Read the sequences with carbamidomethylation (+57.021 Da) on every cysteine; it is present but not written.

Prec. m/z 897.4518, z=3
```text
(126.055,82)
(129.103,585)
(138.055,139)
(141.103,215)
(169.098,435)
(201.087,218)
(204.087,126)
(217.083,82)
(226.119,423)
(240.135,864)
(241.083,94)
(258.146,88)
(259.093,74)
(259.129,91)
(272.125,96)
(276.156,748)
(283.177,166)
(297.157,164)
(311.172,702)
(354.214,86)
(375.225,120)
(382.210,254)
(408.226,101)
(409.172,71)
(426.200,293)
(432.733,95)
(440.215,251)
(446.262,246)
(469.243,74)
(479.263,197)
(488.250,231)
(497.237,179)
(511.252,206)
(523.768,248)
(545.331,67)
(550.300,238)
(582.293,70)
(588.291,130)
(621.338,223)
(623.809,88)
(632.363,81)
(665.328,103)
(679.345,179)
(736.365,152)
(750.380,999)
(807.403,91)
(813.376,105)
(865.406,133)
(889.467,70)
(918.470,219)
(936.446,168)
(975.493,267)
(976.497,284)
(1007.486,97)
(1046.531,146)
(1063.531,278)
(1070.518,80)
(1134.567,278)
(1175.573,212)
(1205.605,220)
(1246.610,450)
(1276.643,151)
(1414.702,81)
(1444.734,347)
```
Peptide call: APAAPAAAEPQAEAPAAAASSEQSVAVKE (95%)
Mods: none | Chemical formula: C114H184N32O43 | Matched intensity: 74% | Backbone bonds with an ion: 23 of 28 | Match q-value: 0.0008 | Protein's organism: Mus musculus | Observed mass: 2689.334 Da | Specificity: one end was not made by the enzyme | Order not shown by the fragments: A1-P2, P10-Q11, P15-A16, E22-Q23, K28-E29
Assigned peaks: 276.156 = y2, 375.225 = y3, 446.262 = y4, 545.331 = y5, 632.363 = y6, 889.467 = y8, 976.497 = y9, 1063.531 = y10, 1134.567 = y11, 1205.605 = y12, 1276.643 = y13, 1444.734 = y15, 169.098 = b2, 240.135 = b3, 311.172 = b4, 408.226 = b5, 479.263 = b6, 550.300 = b7, 621.338 = b8, 750.380 = b9, 975.493 = b11, 1046.531 = b12, 1175.573 = b13, 1246.610 = b14, 1414.702 = b16, 258.146 = y2-H2O, 259.129 = y2-NH3, 141.103 = a2, 283.177 = a4, 201.087 = internal AE, 217.083 = internal SE, 226.119 = internal PQ, 272.125 = internal AAE, 297.157 = internal PQA, 382.210 = internal PAAAA, 426.200 = internal AEPQ, 440.215 = internal PAAAE, 469.243 = internal PAAAAS, 497.237 = internal PQAEA

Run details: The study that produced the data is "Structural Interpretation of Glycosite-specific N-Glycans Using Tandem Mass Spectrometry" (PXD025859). Experimental condition: organism: Mus musculus; material: brain; treatment: untreated; extract: MAX glycopeptide enrichment. The protease used was trypsin. Spectra were acquired by HCD fragmentation; the instrument was Orbitrap Fusion Lumos.